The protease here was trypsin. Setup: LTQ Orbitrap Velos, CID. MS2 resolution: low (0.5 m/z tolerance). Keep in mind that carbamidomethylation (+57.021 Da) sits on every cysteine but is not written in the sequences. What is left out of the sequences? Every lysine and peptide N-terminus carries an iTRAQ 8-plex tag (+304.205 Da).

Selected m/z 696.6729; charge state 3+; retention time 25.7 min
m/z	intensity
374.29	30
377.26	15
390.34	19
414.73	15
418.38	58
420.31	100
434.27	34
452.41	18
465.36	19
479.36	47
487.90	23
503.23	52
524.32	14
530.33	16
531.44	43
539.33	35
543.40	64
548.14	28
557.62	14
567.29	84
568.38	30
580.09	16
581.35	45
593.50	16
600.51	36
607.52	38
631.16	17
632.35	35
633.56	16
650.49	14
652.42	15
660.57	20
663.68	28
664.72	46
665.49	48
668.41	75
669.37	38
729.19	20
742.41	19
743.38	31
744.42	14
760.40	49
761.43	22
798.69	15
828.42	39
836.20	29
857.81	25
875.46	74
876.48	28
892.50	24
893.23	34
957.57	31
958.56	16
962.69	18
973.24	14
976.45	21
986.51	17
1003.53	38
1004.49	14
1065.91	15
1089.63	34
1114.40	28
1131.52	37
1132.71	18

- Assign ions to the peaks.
  374.29 y(3); 390.34 a(1); 414.73 b(4)(2+); 418.38 b(1); 479.36 b(5)(2+); 503.23 y(4); 531.44 b(2); 543.40 b(6)(2+); 607.52 b(7)(2+); 631.16 y(10)(2+); 632.35 y(5); 664.72 b(8)(2+); 729.19 b(9)(2+); 742.41 y(6)-18; 760.40 y(6); 761.43 y(6)+i; 828.42 b(4); 836.20 y(13)(2+); 857.81 b(11)(2+); 875.46 y(7); 876.48 y(7)+i; 957.57 b(5) or b(13)(2+); 986.51 y(8)-17; 1003.53 y(8); 1004.49 y(8)+i; 1131.52 y(9); 1132.71 y(9)+i

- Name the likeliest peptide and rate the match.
  ILCHEQQDQEEAQR [very high]

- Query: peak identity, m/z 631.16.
  Peak m/z 631.16 -> y(10)(2+): the last 10 residues (EQQDQEEAQR), charge 2+.

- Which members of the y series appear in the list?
  y3, y4, y5, y6, y7, y8, y9, y10 and y13.

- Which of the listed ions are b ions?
  b1, b2, b4, b5, b6, b7, b8, b9 and b11.